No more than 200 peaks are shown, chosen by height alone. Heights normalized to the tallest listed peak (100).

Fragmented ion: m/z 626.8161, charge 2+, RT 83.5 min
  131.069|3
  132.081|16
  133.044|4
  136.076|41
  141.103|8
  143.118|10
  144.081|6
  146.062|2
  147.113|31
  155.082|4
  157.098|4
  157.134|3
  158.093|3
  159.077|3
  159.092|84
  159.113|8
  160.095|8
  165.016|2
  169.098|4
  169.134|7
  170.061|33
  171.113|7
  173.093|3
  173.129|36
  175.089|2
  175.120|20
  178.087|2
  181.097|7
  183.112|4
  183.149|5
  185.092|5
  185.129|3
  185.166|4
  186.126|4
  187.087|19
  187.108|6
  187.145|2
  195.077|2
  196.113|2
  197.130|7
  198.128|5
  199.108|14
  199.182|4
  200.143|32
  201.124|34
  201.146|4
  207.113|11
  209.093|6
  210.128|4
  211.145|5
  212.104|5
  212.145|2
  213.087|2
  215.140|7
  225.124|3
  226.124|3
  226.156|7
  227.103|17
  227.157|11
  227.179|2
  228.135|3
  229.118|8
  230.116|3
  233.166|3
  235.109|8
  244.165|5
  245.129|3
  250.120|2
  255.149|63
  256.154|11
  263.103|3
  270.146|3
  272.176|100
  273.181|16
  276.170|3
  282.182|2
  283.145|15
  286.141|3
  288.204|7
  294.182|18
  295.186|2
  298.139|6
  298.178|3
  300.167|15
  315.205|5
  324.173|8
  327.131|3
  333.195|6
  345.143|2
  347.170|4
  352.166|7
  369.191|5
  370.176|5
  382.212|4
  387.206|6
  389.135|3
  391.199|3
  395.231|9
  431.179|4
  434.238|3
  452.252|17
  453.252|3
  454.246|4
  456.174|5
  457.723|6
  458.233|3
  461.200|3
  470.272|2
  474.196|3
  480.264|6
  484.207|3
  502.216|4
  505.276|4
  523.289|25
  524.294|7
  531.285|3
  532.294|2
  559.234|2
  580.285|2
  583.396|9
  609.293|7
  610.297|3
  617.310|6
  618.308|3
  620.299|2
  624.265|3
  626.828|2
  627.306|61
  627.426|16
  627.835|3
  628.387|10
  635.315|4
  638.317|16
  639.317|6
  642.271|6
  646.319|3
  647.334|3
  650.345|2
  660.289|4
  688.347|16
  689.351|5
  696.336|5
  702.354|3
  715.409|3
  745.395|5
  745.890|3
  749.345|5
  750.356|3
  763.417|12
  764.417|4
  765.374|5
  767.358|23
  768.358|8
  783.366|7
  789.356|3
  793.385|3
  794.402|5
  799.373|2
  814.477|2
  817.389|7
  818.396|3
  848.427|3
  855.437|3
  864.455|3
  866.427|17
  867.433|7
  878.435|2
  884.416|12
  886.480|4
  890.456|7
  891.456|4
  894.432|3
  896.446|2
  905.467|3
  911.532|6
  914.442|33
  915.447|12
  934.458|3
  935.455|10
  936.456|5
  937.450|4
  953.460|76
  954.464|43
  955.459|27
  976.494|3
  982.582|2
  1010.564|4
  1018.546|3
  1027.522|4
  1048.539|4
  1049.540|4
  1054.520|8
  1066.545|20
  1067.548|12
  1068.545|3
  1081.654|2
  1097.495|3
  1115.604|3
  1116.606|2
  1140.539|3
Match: WLSVEDAGTFK
Assignment confidence: 0.99
Error: +3.3 ppm | Explained intensity: 37% | Protein: Uncharacterized protein (A0A8R2AEL6) | Taxon: Bombyx mori | Measured neutral mass: 1251.618 Da
Fragment annotation:
y1	147.113
y2	294.182
y3	395.231
y4	452.252
y5	523.289
y6	638.317
y7	767.358
y8	866.427
y9	953.460
y10	1066.545
b3	387.206
y2-18	276.170
y4-18	434.238
y5-18	505.276
y7-18	749.345
y9-18	935.455
y10-18	1048.539
b3-18	369.191
b7-18	783.366
a2	272.176
internal-AGT-18	212.104
internal-AGT	230.116
internal-DAGT	345.143
internal-SVED	431.179
imm. W	159.092
imm. W+i	160.095
a2+i	273.181
y2+i	295.186
y4+i	453.252
y5+i	524.294
y6+i	639.317
y7+i	768.358
y8+i	867.433
y9-18+i	936.456
y9+i	954.464
y9+2i	955.459
y10-18+i	1049.540
y10+i	1067.548
y10+2i	1068.545

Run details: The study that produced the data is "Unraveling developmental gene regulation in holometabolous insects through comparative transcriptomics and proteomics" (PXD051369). The biological source of the sample is Bombyx mori. Sample details: material: whole animal; time: pupa, day 3 post-pupation; stage: pupa. The protein sample was treated with trypsin for digestion. Spectra were recorded on Orbitrap Exploris 480 using HCD fragmentation.